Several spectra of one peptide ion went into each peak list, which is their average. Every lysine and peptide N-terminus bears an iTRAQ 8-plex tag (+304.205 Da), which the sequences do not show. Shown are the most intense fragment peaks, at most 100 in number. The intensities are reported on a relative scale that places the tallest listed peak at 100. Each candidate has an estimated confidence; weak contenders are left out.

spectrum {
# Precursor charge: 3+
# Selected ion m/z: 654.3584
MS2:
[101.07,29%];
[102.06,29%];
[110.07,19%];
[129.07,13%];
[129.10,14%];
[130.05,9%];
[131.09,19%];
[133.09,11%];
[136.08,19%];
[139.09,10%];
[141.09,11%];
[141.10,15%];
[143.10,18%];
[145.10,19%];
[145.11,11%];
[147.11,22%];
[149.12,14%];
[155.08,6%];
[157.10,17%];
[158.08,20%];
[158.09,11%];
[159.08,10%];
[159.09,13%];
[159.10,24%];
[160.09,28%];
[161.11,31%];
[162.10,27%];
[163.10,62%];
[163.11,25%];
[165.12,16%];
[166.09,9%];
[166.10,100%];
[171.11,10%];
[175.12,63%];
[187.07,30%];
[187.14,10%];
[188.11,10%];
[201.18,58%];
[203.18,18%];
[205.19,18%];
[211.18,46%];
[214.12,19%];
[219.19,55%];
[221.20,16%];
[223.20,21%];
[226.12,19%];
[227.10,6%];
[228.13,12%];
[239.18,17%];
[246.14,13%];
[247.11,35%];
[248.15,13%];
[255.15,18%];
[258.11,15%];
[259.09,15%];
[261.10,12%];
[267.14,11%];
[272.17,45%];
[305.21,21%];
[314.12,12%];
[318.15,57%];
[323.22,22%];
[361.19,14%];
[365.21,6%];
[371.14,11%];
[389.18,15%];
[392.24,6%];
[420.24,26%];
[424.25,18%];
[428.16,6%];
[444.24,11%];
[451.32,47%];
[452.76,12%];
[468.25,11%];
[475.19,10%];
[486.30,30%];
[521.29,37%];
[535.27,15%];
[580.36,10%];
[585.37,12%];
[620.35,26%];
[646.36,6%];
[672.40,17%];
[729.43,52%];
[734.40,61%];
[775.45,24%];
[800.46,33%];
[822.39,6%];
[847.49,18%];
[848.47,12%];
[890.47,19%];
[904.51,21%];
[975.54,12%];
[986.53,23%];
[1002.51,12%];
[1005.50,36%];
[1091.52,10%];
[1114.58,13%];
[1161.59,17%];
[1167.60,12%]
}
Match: SEVNLGAGEAGSVTIPR - very high
PTMs: only the fixed ones
Elemental formula: C76[13C]7H141N24[15N]O29
Backbone bonds with an ion: 14 of 16
Peaks accounted for: 102.06 is immonium E, 158.09 is y1-NH3, 175.12 is y1, 255.15 is y2-NH3, 258.11 is internal AGE, 272.17 is y2, 305.21 is cleaved tag, 392.24 is b1, 486.30 is y4, 521.29 is b2, 585.37 is y5, 620.35 is b3, 672.40 is y6, 729.43 is y7, 734.40 is b4, 800.46 is y8, 847.49 is b5, 904.51 is b6, 975.54 is b7, 986.53 is y10, 1114.58 is y12, 1161.59 is b9

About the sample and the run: The sample originates from Escherichia coli. Fragmentation was done with HCD.